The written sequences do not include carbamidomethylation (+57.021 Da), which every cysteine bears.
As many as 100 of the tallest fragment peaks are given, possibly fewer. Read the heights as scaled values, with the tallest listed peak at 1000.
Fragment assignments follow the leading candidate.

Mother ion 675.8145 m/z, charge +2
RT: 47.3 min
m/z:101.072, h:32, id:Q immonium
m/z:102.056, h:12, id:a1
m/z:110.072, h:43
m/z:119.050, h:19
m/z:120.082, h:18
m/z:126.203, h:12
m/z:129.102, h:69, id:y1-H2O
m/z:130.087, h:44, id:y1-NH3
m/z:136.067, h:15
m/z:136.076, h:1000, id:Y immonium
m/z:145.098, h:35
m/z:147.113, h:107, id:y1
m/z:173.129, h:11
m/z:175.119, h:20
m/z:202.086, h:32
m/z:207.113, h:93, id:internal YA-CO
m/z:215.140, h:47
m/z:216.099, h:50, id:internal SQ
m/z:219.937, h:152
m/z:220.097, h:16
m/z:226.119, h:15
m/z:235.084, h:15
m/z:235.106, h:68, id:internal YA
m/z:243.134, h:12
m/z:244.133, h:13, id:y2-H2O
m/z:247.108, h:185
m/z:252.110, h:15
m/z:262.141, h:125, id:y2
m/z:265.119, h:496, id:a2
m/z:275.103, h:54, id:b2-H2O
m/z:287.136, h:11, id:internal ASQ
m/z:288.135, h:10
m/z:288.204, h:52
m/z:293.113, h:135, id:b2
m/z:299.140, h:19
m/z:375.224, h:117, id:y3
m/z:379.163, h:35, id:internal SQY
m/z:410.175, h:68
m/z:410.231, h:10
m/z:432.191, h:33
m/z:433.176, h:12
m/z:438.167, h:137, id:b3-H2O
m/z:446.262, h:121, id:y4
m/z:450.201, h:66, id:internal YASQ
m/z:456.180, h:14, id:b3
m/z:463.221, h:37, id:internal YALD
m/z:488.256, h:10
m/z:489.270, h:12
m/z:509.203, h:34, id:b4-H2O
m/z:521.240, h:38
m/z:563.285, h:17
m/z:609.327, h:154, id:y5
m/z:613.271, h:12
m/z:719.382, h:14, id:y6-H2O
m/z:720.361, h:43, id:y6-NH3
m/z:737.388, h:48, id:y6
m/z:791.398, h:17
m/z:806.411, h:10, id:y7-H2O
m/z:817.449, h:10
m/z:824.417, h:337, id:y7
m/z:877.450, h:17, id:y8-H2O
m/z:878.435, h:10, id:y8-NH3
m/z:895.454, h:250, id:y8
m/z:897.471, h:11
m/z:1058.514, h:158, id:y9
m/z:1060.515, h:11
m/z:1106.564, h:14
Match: EYYASQYALDK 99%
PTMs: none
Monoisotopic mass: 1349.6139 Da
Mass error: +0.4 ppm
Share of listed intensity explained: 79%
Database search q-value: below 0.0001
Source protein: Glucosidase II subunit alpha (GCS2alpha, Q7KMM4)
Residues: 497-507
Organism: Drosophila melanogaster
Measured neutral mass: 1349.614 Da

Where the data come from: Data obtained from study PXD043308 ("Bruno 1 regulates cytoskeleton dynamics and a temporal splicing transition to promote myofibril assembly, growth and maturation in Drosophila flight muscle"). The biological material was derived from Drosophila melanogaster. The sample: material: flight muscle. Digested with trypsin. Run on Q Exactive HF, fragmented with HCD.